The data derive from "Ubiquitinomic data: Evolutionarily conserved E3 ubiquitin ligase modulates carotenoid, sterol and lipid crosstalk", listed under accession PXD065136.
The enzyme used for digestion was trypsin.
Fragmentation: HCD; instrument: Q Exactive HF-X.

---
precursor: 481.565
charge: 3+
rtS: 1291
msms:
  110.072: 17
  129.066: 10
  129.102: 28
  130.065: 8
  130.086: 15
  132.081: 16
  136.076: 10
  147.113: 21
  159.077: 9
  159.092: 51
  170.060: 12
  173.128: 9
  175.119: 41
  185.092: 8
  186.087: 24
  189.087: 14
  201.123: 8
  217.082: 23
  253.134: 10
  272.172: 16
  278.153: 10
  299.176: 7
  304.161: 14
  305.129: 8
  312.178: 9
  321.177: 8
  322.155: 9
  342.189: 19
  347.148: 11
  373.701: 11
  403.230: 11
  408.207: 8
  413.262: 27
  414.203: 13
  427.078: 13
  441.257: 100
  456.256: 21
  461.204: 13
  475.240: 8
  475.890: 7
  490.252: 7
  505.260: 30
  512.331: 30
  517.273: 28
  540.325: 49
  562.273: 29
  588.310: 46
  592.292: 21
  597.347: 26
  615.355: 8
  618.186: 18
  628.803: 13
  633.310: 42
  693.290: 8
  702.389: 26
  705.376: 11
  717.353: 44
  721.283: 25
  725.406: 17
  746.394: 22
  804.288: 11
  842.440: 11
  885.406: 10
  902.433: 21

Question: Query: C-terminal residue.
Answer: K = lysine.

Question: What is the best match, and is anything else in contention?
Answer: WYNHHLSPSSSK [0.99]

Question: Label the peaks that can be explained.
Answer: y1 147.113 | y3 321.177 | y4 408.207 | y5 505.260 | y5++ 253.134 | y6 592.292 | y7 705.376 | y8 842.440 | y9++ 490.252 | y11++ 628.803 | y1-H2O 129.102 | y1-NH3 130.086 | b5-NH3 721.283 | b7-NH3++ 461.204 | a2 322.155 | precursor-NH3+++ 475.890 | imm. H 110.072 | imm. Y 136.076 | imm. W 159.092
Further peaks fit a co-eluting peptide: TDLASYHR (2+), giving y1 175.119 | b2 217.082 | y2 312.178 | y3 475.240 | y4 562.273 | y5 633.310 | y6 746.394